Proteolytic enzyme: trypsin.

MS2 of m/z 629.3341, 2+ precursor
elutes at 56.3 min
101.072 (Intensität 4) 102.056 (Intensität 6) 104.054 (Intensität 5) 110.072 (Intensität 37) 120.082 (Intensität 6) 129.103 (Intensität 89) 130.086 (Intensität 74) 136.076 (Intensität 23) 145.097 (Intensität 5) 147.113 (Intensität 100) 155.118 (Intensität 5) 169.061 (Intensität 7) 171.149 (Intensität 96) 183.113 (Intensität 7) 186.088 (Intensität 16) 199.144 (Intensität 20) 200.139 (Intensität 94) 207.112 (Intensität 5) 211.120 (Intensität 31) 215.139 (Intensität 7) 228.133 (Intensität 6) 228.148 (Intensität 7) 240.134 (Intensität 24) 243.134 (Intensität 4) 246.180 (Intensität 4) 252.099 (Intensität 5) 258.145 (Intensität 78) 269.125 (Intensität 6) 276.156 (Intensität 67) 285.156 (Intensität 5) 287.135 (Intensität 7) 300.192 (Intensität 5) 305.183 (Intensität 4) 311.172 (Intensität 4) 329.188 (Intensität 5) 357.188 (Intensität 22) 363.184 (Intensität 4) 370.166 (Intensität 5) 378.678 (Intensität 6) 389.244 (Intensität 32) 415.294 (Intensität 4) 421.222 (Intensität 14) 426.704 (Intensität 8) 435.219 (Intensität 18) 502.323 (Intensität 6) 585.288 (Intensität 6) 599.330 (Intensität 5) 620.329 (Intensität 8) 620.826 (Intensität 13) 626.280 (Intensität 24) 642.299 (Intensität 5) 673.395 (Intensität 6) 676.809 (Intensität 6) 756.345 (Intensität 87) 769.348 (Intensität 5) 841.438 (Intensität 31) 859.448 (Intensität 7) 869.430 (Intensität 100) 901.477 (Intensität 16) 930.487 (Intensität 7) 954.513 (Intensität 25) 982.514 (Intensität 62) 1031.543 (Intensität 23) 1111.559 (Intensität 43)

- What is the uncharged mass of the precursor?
  M = (m/z − 1.00728) × 2 = 1256.654 Da.

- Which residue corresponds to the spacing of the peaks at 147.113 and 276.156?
  The peaks are 129.043 apart, matching glutamate (E) with residue mass 129.043.

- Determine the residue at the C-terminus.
  Lysine, i.e. K.

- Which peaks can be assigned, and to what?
  147.113 y1 | 276.156 y2 | 389.244 y3 | 502.323 y4 | 673.395 y6 | 901.477 y8 | 228.148 b2 | 357.188 b3 | 585.288 b5 | 642.299 b6 | 756.345 b7 | 378.678 b7++ | 869.430 b8 | 435.219 b8++ | 982.514 b9 | 1111.559 b10 | 129.103 y1-H2O | 130.086 y1-NH3 | 258.145 y2-H2O | 211.120 b2-NH3 | 370.166 b7-NH3++ | 426.704 b8-NH3++ | 841.438 a8 | 954.513 a9 | 620.329 p-H2O++ | 620.826 p-NH3++ | 200.139 int(NL-CO) | 215.139 int(LE-CO) | 228.133 int(NL) | 243.134 int(LE) | 285.156 int(GNL) | 102.056 immonium E | 104.054 immonium M

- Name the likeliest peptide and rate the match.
  AREPMGNLLEK
Chance of being right: 99%
Other possibilities: n/a